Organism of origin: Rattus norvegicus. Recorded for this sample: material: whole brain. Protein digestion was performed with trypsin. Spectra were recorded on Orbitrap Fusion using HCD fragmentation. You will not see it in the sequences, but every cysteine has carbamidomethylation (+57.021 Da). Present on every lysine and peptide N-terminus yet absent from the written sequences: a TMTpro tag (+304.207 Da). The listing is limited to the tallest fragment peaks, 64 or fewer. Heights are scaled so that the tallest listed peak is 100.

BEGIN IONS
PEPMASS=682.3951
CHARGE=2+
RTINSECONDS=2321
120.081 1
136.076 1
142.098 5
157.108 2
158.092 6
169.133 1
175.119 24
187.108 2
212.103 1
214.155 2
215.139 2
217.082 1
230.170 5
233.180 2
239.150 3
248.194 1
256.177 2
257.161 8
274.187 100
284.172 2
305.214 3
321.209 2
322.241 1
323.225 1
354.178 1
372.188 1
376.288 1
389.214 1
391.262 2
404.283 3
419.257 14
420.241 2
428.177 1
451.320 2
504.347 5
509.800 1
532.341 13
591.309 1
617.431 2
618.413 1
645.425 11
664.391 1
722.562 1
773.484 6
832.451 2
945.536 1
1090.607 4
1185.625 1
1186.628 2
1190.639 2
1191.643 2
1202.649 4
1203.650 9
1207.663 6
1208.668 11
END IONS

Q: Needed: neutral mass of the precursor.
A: 1362.776 Da, i.e. (m/z − 1.00728) × 2.

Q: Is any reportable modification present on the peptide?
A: Negative.

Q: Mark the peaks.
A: 175.119 [y1], 274.187 [y2], 389.214 [y3], 591.309 [y5], 832.451 [y7], 945.536 [y8], 419.257 [b1], 532.341 [b2], 645.425 [b3], 773.484 [b4], 1090.607 [b7], 157.108 [y1-H2O], 158.092 [y1-NH3], 256.177 [y2-H2O], 257.161 [y2-NH3], 372.188 [y3-NH3], 391.262 [a1], 504.347 [a2], 617.431 [a3], 217.082 [int. TD], 305.214 [whole tag]

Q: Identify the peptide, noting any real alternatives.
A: NLLQTTDVR (99%)

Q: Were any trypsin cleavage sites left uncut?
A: There are none.

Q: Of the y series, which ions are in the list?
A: y1, y2, y3, y5, y7 and y8.

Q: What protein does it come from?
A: Heart development protein with EGF-like domains 1 (Heg1, A0A8I6ATG9), residues 1356 to 1364.

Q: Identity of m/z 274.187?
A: m/z 274.187 is labelled y2, which refers to the last 2 residues (VR), charge 1+.